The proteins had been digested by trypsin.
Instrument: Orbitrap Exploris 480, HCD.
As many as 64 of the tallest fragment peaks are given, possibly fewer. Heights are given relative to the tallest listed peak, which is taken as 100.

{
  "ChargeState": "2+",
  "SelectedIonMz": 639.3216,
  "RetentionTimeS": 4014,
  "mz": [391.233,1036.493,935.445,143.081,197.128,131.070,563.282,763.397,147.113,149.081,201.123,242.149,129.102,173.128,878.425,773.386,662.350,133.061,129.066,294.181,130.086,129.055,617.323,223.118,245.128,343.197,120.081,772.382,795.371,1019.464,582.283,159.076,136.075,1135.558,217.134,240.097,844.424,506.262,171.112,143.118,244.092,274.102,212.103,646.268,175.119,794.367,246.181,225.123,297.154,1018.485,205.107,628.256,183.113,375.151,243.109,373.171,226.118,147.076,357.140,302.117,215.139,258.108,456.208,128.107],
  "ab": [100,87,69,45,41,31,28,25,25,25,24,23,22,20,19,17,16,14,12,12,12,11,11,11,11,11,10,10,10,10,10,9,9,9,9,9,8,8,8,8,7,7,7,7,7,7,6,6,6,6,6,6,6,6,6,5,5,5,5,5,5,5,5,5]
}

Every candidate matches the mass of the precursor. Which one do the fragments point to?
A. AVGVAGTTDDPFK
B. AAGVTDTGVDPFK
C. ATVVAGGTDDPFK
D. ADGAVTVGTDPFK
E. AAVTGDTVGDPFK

Answer: E, AAVTGDTVGDPFK.

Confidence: 0.99
Interpreted peaks:
| m/z | ion |
|---|---|
| 120.081 | immonium F |
| 129.102 | y(1)-H2O |
| 130.086 | y(1)-NH3 |
| 143.081 | b(2) |
| 143.118 | int AV-CO |
| 147.113 | y(1) |
| 159.076 | int TG |
| 171.112 | int AV |
| 173.128 | int VT-CO |
| 183.113 | int VT-H2O |
| 201.123 | int VT |
| 217.134 | int PF-CO |
| 242.149 | b(3) |
| 245.128 | int PF |
| 274.102 | int TGD |
| 294.181 | y(2) |
| 343.197 | b(4) |
| 373.171 | int VTGD |
| 375.151 | int TGDT |
| 391.233 | y(3) |
| 506.262 | y(4) |
| 563.282 | y(5) |
| 662.350 | y(6) |
| 763.397 | y(7) |
| 772.382 | b(9) |
| 878.425 | y(8) |
| 935.445 | y(9) |
| 1018.485 | y(10)-H2O |
| 1019.464 | y(10)-NH3 |
| 1036.493 | y(10) |
| 1135.558 | y(11) |